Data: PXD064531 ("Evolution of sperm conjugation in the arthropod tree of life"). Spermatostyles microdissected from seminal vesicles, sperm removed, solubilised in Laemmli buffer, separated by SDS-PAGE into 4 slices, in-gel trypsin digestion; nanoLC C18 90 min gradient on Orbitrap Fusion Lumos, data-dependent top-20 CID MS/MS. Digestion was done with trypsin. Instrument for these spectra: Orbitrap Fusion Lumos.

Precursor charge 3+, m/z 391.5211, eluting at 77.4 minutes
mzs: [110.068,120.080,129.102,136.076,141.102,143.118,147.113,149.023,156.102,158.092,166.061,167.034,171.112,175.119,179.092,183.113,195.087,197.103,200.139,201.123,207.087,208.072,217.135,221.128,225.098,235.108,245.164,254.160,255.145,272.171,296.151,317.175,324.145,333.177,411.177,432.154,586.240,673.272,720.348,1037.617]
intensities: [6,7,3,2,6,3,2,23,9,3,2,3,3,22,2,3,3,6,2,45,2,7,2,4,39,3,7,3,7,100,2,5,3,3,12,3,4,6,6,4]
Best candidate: DISHWFDPR [fairly high, 90%]
Formula: C54H73N15O15 | Calculated monoisotopic mass: 1171.5411 Da | Neutral mass: 1171.541 Da
Explained peaks: 272.171 = y2, 201.123 = a2, 225.098 = internal SH, 175.119 = y1, 411.177 = internal SHW, 255.145 = y2-NH3, 120.080 = immonium F, 197.103 = internal SH-CO, 720.348 = y5, 586.240 = internal HWFD, 158.092 = y1-NH3, 324.145 = internal HW, 254.160 = y2-H2O, 207.087 = internal SH-H2O, 296.151 = internal HW-CO